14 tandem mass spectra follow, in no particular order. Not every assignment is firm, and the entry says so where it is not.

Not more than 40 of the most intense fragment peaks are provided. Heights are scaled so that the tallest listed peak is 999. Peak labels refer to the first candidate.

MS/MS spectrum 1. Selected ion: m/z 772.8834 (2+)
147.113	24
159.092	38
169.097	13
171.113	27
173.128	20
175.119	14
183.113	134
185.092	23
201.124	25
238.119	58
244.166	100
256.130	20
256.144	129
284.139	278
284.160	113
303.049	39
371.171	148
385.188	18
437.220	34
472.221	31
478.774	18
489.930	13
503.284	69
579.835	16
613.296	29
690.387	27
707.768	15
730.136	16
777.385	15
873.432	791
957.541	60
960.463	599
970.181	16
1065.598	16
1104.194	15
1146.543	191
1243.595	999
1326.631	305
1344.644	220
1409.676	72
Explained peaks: 147.11 is y1; 159.09 is W immonium; 169.10 is internal PA; 173.13 is a2; 183.11 is b2-18; 185.09 is internal SP; 201.12 is b2; 238.12 is internal SPA-18; 244.17 is y2; 256.13 is internal SPA; 256.14 is internal PW-28; 284.14 is internal PW; 284.16 is b3-18; 371.17 is internal PWS; 385.19 is internal TPW; 437.22 is y9(2+); 472.22 is y10-17(2+); 503.28 is y5; 613.30 is y12-18(2+); 873.43 is y9; 960.46 is y10; 1146.54 is y11; 1243.60 is y12; 1326.63 is y13-18; 1344.64 is y13
Possible peptides:
* VTTPWSPASDATSPK - 99%
Theoretical neutral mass: 1543.7518 Da
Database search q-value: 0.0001
Protein match: Mitochondrial nucleoid-associated protein 1 (Mtnap1, Q6PIX9)

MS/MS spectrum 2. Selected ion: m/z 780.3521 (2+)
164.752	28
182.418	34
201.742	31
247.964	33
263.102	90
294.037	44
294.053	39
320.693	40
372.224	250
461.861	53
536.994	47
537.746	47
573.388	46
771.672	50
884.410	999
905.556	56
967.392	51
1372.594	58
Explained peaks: 263.10 is b2; 884.41 is y8
Possible peptides:
* FDENGLPTHDTEGK - 60%
* other - 40%

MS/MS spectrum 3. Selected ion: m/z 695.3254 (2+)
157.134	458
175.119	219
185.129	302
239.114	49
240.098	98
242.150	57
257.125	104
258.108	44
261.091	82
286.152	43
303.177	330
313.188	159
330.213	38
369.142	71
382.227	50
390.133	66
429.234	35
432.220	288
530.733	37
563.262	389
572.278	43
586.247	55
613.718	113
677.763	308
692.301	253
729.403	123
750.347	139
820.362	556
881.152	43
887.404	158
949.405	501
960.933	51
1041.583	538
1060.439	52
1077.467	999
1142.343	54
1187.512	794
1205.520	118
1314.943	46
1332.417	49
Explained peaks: 157.13 is a2; 175.12 is y1; 185.13 is b2; 240.10 is internal QE-18; 242.15 is internal LQ; 257.13 is internal QQ; 258.11 is internal QE; 261.09 is internal EM; 286.15 is y2-17; 303.18 is y2; 313.19 is b3; 390.13 is internal EME; 432.22 is y3; 563.26 is y4; 692.30 is y5; 820.36 is y6; 949.41 is y7; 1060.44 is y8-17; 1077.47 is y8; 1187.51 is y9-18; 1205.52 is y9
Possible peptides:
* ALQQEQEMEQR - 99%
Theoretical neutral mass: 1388.6354 Da
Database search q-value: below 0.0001
Protein match: Transcriptional repressor p66 alpha (Gatad2a, Q8CHY6)

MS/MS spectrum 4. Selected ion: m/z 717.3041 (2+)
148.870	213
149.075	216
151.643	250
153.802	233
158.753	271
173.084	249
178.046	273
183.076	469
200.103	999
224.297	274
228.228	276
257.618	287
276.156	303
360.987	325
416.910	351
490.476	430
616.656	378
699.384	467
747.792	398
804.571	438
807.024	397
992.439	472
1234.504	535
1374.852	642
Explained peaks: 276.16 is y2
Possible peptides:
* ADMPNGAPQEM[Oxidation]EK - 40%
* ADM[Oxidation]PNGAPQEMEK - 20%
* other - 40%

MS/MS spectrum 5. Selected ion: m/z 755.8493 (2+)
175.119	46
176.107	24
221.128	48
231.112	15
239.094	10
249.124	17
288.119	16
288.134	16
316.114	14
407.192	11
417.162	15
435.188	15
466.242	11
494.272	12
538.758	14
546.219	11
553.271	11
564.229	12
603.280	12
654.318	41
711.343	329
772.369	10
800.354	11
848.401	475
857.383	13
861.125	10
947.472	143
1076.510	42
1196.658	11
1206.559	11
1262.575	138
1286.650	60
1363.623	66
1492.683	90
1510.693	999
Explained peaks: 175.12 is y1; 221.13 is a2; 231.11 is b2-18; 249.12 is b2; 288.12 is internal TGE; 288.13 is b3-18; 316.11 is internal GEE; 407.19 is a4; 417.16 is internal TGEE; 435.19 is b4; 466.24 is y4; 538.76 is y10(2+); 546.22 is b5-18; 553.27 is y5; 564.23 is b5; 603.28 is y11(2+); 654.32 is y6; 711.34 is y7; 800.35 is b7; 848.40 is y8; 857.38 is b8; 947.47 is y9; 1076.51 is y10; 1262.58 is y12; 1363.62 is y13; 1510.69 is parent
Possible peptides:
* FTGEEVHGTSGSFR - 99%
Theoretical neutral mass: 1509.6848 Da
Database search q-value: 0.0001
Protein match: HECT domain E3 ubiquitin protein ligase 4 (Hectd4, E9Q2E4)

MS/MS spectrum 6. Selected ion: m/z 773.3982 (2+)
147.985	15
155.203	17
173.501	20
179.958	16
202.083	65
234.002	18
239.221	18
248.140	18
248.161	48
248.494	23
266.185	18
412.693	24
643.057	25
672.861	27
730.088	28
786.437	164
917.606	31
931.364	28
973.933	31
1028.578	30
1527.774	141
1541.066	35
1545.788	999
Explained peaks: 202.08 is b2; 248.16 is y2; 672.86 is y14(2+); 786.44 is y8; 1028.58 is y11; 1545.79 is parent
Possible peptides:
* NSSQTGGKPGSSPITK - 90%
Theoretical neutral mass: 1544.7794 Da
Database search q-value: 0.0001
Protein match: Mediator of RNA polymerase II transcription subunit 1 (Med1, Q925J9)

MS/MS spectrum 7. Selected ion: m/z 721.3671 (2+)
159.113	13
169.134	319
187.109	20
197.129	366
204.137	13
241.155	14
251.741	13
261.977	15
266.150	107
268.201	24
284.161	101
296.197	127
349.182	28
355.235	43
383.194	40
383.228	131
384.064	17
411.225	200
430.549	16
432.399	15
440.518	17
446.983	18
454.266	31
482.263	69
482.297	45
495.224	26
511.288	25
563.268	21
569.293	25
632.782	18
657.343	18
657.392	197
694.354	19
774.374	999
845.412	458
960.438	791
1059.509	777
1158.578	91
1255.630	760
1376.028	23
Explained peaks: 159.11 is a2; 169.13 is internal PV-28; 187.11 is b2; 197.13 is internal PV; 266.15 is b3-18; 284.16 is b3; 296.20 is internal PVV; 349.18 is y3; 355.24 is a4; 383.19 is internal VDAP; 383.23 is b4; 411.23 is internal PVVD; 482.26 is internal PVVDA; 482.30 is b5; 774.37 is y7; 845.41 is y8; 960.44 is y9; 1059.51 is y10; 1158.58 is y11; 1255.63 is y12
Possible peptides:
* VSPVVDAPAQESSR - 99%
Theoretical neutral mass: 1440.7209 Da
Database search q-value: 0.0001
Protein match: MICAL-like protein 2 (Micall2, Q3TN34)

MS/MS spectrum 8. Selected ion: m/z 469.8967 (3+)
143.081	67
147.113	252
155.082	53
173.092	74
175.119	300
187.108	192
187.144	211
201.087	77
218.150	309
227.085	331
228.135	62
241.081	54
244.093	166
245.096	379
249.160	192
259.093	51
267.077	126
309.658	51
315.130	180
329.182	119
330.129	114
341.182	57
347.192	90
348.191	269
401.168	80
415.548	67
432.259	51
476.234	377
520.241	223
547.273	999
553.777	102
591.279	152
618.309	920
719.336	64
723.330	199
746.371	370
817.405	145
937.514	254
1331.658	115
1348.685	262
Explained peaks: 143.08 is internal AA; 147.11 is y1; 173.09 is internal EA-28; 201.09 is internal EA; 218.15 is y2; 228.14 is internal LN; 241.08 is internal EE-18; 244.09 is internal NE; 249.16 is a2; 259.09 is internal EE; 309.66 is y6(2+); 315.13 is internal NEA; 329.18 is y3-18; 330.13 is internal AEE; 347.19 is y3; 401.17 is internal AAEE; 476.23 is y4; 520.24 is b4; 547.27 is y5; 591.28 is b5; 618.31 is y6; 719.34 is b7; 746.37 is y8; 817.41 is y9
Possible peptides:
* YLNEAAGAAAEEAK - 99%
Theoretical neutral mass: 1406.6678 Da
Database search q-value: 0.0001
Protein match: 5'-3' exoribonuclease 1 (Xrn1, P97789)

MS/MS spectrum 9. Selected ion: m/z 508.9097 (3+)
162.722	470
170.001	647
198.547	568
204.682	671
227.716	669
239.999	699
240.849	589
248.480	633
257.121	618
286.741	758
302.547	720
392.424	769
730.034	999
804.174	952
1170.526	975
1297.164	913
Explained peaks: 257.12 is b2
Possible peptides:
* QQGHNGQLSDLDGR - 60%
* other - 40%

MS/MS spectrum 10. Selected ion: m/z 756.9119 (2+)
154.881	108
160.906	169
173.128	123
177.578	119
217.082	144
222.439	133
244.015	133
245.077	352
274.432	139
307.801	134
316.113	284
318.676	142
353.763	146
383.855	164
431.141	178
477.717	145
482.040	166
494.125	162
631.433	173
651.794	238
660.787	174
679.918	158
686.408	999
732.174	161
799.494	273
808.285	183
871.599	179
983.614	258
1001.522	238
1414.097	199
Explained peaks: 217.08 is a2; 245.08 is b2; 316.11 is b3; 431.14 is b4; 686.41 is y6; 799.49 is y7; 983.61 is y9
Possible peptides:
* DEADVALLPTIVEK - 90%
Theoretical neutral mass: 1511.8083 Da
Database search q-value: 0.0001
Protein match: PAX3- and PAX7-binding protein 1 (Paxbp1, P58501)

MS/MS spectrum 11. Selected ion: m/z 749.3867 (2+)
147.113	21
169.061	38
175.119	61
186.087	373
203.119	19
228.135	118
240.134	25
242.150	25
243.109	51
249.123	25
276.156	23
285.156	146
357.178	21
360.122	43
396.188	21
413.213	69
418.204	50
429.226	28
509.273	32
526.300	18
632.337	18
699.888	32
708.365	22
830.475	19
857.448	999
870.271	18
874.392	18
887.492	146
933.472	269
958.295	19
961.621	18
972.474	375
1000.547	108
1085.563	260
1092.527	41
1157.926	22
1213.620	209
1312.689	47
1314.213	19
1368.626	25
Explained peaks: 169.06 is b2-17; 175.12 is y1; 186.09 is b2; 228.14 is internal QV; 242.15 is internal QL; 285.16 is b3; 357.18 is internal QLD; 396.19 is b4-17; 413.21 is b4; 418.20 is y3; 429.23 is y7(2+); 509.27 is b5-17; 526.30 is b5; 632.34 is y5; 857.45 is y7; 972.47 is y8; 1085.56 is y9; 1213.62 is y10; 1312.69 is y11
Possible peptides:
* GQVQLDPQTLQDR - 99%
Theoretical neutral mass: 1496.7583 Da
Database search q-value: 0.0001
Protein match: Breakpoint cluster region protein (Bcr, Q6PAJ1)

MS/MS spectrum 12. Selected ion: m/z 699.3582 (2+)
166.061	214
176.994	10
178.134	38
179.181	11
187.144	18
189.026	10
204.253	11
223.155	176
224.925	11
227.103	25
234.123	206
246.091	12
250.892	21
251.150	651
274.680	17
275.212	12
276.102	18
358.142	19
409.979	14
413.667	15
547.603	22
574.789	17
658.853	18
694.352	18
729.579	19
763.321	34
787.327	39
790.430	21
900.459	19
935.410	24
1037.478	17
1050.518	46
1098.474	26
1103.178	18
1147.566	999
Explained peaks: 223.16 is a2; 227.10 is internal PE; 251.15 is b2; 358.14 is internal PEM; 790.43 is y7; 1037.48 is b9; 1050.52 is y9; 1147.57 is y10
Possible peptides:
* LHPEMSNLDLTK - 90%
Theoretical neutral mass: 1396.7021 Da
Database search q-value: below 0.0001
Protein match: Nucleolar transcription factor 1 (Ubtf, P25976)

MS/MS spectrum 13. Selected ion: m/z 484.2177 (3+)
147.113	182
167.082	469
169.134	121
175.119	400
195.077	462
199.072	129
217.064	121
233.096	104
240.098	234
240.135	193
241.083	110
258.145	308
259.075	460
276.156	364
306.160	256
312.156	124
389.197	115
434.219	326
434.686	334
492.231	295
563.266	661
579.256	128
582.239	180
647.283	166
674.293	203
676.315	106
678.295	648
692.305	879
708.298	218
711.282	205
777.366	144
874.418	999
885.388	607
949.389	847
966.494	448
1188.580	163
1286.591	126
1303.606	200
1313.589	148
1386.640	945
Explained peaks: 147.11 is y1; 199.07 is b2-64; 258.15 is y2-18; 276.16 is y2; 312.16 is internal PVD; 492.23 is y4; 563.27 is y5; 678.30 is y6; 777.37 is y7; 874.42 is y8; 1188.58 is y11; 1303.61 is y12
Possible peptides:
* M[Oxidation]DGEKPVDASEEK - 99%
Theoretical neutral mass: 1449.6293 Da
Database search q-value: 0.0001
Protein match: Threonine--tRNA ligase 1, cytoplasmic (Tars1, Q9D0R2)

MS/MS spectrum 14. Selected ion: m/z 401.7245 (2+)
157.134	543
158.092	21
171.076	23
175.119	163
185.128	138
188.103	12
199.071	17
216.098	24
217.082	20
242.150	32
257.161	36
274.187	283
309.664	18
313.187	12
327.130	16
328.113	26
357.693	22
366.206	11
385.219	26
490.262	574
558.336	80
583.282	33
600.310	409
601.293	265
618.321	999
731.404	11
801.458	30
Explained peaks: 157.13 is a2; 158.09 is y1-17; 175.12 is y1; 185.13 is b2; 188.10 is internal QS-28; 199.07 is internal SE-18; 216.10 is internal QS; 217.08 is internal SE; 242.15 is internal LQ; 257.16 is y2-17; 274.19 is y2; 309.66 is y5(2+); 313.19 is b3; 357.69 is y6-17(2+); 366.21 is y6(2+); 385.22 is y3-18; 490.26 is y4; 600.31 is y5-18; 601.29 is y5-17; 618.32 is y5; 731.40 is y6
Possible peptides:
* ALQSEVR - 99%
Theoretical neutral mass: 801.4345 Da
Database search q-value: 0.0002
Protein match: Kinectin (Ktn1, Q61595)

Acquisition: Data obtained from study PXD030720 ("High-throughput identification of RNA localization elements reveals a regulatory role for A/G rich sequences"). Sampled organism(s): Mus musculus. The protease used was trypsin. Measured on Q Exactive HF. Multiply charged fragments may be listed at their singly charged m/z, since the data were charge-deconvoluted.